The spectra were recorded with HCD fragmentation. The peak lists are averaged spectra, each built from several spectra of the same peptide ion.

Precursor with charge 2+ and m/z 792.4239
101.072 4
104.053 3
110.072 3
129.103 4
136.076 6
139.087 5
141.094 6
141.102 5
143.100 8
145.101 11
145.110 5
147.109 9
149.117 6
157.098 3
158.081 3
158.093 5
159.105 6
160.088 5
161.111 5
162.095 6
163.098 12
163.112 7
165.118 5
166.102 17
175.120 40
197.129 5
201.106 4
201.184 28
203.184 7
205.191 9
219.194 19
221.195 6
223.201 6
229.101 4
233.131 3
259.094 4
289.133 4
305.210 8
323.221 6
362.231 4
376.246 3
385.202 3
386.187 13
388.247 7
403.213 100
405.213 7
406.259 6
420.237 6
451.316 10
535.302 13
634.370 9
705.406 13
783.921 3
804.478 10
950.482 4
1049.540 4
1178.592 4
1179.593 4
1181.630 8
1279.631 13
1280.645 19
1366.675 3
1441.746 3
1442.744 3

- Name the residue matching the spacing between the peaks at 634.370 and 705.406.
  It works out to 71.036, which fits alanine (A) (residue mass 71.037).

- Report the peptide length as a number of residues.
  Number of residues: 11.

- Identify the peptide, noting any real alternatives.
  (+304.21)-TEVAVVYDPMR, probability 99%

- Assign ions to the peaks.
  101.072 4 ?
104.053 3 immonium M
110.072 3 ?
129.103 4 ?
136.076 6 immonium Y
139.087 5 ?
141.094 6 ?
141.102 5 ?
143.100 8 ?
145.101 11 ?
145.110 5 ?
147.109 9 ?
149.117 6 ?
157.098 3 ?
158.081 3 ?
158.093 5 y_1-NH3
159.105 6 ?
160.088 5 ?
161.111 5 ?
162.095 6 ?
163.098 12 ?
163.112 7 ?
165.118 5 ?
166.102 17 ?
175.120 40 y_1
197.129 5 ?
201.106 4 internal-PM-CO
201.184 28 ?
203.184 7 ?
205.191 9 ?
219.194 19 ?
221.195 6 ?
223.201 6 ?
229.101 4 internal-PM
233.131 3 ?
259.094 4 ?
289.133 4 y_2-NH3
305.210 8 cleaved tag
323.221 6 ?
362.231 4 ?
376.246 3 ?
385.202 3 y_3-H2O
386.187 13 y_3-NH3
388.247 7 ?
403.213 100 y_3
405.213 7 ?
406.259 6 b_1
420.237 6 ?
451.316 10 ?
535.302 13 b_2
634.370 9 b_3
705.406 13 b_4
783.921 3 precursor-NH3^2
804.478 10 b_5
950.482 4 y_8
1049.540 4 y_9
1178.592 4 y_10
1179.593 4 y_10 isotope
1181.630 8 b_8
1279.631 13 ?
1280.645 19 ?
1366.675 3 ?
1441.746 3 ?
1442.744 3 ?

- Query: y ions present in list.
  y1, y3, y8, y9 and y10.

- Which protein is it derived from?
  Nus factor SuhB (suhB, P0ADG4), residues 111 to 121.

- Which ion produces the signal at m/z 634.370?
  The signal at m/z 634.370 is annotated b_3: the first 3 residues (TEV), charge 1+.

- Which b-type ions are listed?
  b1, b2, b3, b4, b5 and b8.